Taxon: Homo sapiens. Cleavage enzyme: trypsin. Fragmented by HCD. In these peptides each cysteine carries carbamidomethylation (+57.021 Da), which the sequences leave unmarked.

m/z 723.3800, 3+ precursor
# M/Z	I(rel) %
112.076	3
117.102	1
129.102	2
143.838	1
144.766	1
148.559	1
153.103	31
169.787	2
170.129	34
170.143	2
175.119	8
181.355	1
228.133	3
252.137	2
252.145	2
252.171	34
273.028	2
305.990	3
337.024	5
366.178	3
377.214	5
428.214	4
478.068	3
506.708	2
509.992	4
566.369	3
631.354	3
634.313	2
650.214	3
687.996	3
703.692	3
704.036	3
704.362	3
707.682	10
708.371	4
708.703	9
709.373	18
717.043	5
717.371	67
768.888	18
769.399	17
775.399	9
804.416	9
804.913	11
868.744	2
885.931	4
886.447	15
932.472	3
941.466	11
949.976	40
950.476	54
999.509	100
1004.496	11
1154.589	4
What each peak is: 175.119 = y1 +R, 377.214 = y3 +TT, 775.399 = y7, 1154.589 = y11, 768.888 = y14++ +PER, 804.416 = y15++ +A, 885.931 = y16++ +Y, 949.976 = y17++ +Q, 999.509 = y18++ +V, 941.466 = y17-NH3++, 252.171 = b2-H2O, 717.371 = parent-H2O+++, 228.133 = int(VQ), 252.137 = int(PGP), 804.913 = y15++ iso1, 950.476 = y17++ iso1
Peptide candidates:
1) [+42.0106]-KVQYAPERPGPQPTAETTR (confidence 99%)
Formula: C94H150N28O31
Theoretical neutral mass: 2167.1022 Da
Mass error: +7.4 ppm
Bonds covered: 9 of 18
Protein: Beta-arrestin-1 (ARRB1, P49407)
Position in protein: 170-188
Observed mass: 2167.118 Da
Residues the ladder does not order: P6-R8, P9-Q12, P13-E16